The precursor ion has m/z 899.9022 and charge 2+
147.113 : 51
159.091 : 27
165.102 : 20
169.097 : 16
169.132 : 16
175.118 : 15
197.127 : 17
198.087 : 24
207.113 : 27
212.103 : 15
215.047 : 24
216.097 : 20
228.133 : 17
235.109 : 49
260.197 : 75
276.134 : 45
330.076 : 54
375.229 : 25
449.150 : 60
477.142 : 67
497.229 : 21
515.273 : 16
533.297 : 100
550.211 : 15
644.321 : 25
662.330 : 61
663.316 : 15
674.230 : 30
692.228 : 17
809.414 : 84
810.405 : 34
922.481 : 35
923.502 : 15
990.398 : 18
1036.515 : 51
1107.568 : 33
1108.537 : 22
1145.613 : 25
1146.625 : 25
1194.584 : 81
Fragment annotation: 147.113 is y1 +K, 260.197 is y2 +L, 375.229 is y3 +D, 533.297 is y5 +GT, 662.330 is y6 +E, 809.414 is y7 +F, 922.481 is y8 +L, 1036.515 is y9 +N, 1107.568 is y10 +A, 1194.584 is y11 +S, 215.047 is b2 +C[Pyro-carbamidomethyl]A, 330.076 is b3 +D, 477.142 is b4 +F, 692.228 is b6 +QS, 990.398 is b9 +ANL, 515.273 is y5-H2O, 644.321 is y6-H2O, 674.230 is b6-H2O, 449.150 is a4, 198.087 is int QS-H2O, 216.097 is int QS, 228.133 is int NL, 276.134 is int FQ
Best match: C[Pyro-carbamidomethyl]ADFQSANLFEGTDLK
Match probability: 75%
Alternatives: -
Neutral mass: 1797.790 Da

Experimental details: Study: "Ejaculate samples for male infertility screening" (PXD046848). Sample source (organism): Homo sapiens. Sample conditions: material: whole ejaculate; clinical group: healthy normozoospermic fertile. Proteolysis was carried out with trypsin. The experiment used Q Exactive HF as its mass spectrometer.